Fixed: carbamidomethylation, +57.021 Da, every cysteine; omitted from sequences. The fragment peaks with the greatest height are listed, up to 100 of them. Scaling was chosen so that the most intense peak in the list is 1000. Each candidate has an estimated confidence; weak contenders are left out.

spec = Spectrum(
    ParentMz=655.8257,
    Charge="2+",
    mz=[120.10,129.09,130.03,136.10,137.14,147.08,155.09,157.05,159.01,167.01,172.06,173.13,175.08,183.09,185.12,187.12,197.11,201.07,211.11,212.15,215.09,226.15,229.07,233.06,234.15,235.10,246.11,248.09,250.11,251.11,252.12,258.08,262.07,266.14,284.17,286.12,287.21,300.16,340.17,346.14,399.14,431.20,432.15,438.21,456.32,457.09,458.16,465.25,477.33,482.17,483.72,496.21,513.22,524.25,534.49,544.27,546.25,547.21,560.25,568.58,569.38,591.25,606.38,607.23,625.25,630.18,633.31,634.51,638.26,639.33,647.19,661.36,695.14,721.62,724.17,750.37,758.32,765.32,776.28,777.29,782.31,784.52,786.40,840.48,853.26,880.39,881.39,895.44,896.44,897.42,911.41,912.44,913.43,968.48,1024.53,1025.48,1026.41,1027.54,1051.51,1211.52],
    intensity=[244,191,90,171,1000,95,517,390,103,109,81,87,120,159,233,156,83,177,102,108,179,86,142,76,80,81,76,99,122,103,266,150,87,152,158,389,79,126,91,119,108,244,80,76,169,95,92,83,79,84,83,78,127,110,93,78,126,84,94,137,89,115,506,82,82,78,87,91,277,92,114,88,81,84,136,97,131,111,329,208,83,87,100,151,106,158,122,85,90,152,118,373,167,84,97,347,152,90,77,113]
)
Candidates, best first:
1. VGELK(+8.01)DDDFEK(+8.01) - confident, 99%
Mods: a heavy SILAC label on K5 and a heavy SILAC label on K11
Elemental formula: C44[13C]12H87N9[15N]4O22
Error: -0.3 ppm
Matched intensity: 45%
Cleavages seen: 10 of 10
Precursor neutral mass: 1309.637 Da
Order not fixed by the main ion series: none
Peak assignments:
120.10	imm F
129.09	a_2
137.14	y_1-H2O
155.09	y_1
157.05	b_2
258.08	a_3
266.14	y_2-H2O
284.17	y_2
286.12	b_3
399.14	b_4
431.20	y_3
432.15	y_3 iso1
513.22	y_8 2+
546.25	y_4
606.38	y_10 2+
633.31	b_6-NH3
661.36	y_5
758.32	y_6-H2O
765.32	b_7
776.28	y_6
777.29	y_6 iso1
880.39	b_8
912.44	y_7
913.43	y_7 iso1
1025.48	y_8
1026.41	y_8 iso1
1211.52	y_10

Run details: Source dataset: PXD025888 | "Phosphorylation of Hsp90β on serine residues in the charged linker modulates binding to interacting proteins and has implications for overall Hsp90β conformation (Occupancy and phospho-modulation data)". The sample was taken from Homo sapiens. The instrument in this experiment was Orbitrap Fusion. Low-resolution MS/MS; allow 0.5 m/z on fragment masses.